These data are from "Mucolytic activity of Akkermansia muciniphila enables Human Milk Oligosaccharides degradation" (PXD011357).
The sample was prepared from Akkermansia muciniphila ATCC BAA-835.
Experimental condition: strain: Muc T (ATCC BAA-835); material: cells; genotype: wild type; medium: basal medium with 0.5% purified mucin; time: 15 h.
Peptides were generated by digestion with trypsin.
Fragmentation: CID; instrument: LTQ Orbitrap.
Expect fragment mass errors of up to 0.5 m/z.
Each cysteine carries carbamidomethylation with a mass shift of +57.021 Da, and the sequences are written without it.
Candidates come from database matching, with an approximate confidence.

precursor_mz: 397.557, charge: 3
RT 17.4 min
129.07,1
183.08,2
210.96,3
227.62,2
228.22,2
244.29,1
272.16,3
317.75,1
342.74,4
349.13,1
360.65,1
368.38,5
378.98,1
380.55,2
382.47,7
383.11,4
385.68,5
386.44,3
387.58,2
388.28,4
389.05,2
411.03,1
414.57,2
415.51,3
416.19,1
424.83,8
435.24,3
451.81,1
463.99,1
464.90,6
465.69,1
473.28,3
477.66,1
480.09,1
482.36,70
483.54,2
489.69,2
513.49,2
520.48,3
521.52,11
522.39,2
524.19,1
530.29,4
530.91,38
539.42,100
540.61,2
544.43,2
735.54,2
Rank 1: LNDLTAKYPR (99%)
Chemical formula: C53H87N15O16
Theoretical neutral mass: 1189.6455 Da
Share of listed intensity explained: 60%
Precursor neutral mass: 1189.649 Da
Explained peaks:
272.16,y2
368.38,y6 2+
424.83,y7 2+
435.24,y3
473.28,y8-H2O 2+
482.36,y8 2+
530.29,y9-H2O 2+
539.42,y9 2+
735.54,y6